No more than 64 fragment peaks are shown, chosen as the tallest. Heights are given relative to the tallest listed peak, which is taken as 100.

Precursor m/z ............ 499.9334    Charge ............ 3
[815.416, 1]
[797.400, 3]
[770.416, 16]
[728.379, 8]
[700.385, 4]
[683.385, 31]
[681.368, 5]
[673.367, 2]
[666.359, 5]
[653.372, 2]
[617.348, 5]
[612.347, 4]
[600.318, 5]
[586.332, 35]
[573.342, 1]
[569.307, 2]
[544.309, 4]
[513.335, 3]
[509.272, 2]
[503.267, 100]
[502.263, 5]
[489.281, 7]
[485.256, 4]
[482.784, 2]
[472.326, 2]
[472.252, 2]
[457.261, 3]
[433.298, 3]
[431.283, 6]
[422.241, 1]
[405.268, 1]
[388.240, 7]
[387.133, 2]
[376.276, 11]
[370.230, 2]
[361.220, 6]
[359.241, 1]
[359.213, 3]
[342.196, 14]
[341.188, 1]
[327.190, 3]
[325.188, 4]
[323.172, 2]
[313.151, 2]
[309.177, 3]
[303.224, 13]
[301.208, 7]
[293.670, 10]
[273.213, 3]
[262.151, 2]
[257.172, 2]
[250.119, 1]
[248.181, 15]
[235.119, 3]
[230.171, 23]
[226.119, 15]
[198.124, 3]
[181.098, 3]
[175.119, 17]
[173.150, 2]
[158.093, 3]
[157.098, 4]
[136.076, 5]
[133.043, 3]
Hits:
* [TMT6plex]-ASDPQSPPQVSR, probability 99%
Precursor error: -0.2 ppm; Cleavages seen: 11 of 11; Protein: Serine/threonine-protein kinase TAO1 (TAOK1, Q7L7X3); Protein positions: 416-427; Observed mass: 1496.778 Da
Matched peaks: 503.267 b3; 586.332 y5; 683.385 y6; 230.171 whole tag; 175.119 y1; 770.416 y7; 226.119 internal PQ; 342.196 y6^2; 293.670 y5^2; 728.379 b5; 388.240 b2; 301.208 b1; 489.281 y4; 361.220 y3; 666.359 y6-NH3; 600.318 b4; 700.385 a5; 325.188 internal PQV; 485.256 b3-H2O; 158.093 y1-NH3; 273.213 a1; 797.400 b6-H2O; 198.124 internal PQ-CO; 323.172 internal PPQ; 472.252 y4-NH3; 509.272 internal PPQVS; 370.230 b2-H2O; 569.307 y5-NH3; 313.151 internal PQS; 262.151 y2; 422.241 internal PPQV; 815.416 b6

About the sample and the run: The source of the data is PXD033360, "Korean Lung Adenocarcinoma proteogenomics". The sample was prepared from Homo sapiens. Recorded for this sample: material: lung tissue; clinical group: never-smoker lung adenocarcinoma without EGFR or ALK alteration; extract: tryptic peptides, high-pH reversed-phase fraction, global proteome; fraction: 10. Proteins were digested with trypsin. Mass spectrometer: Q Exactive. Fragmentation method: HCD.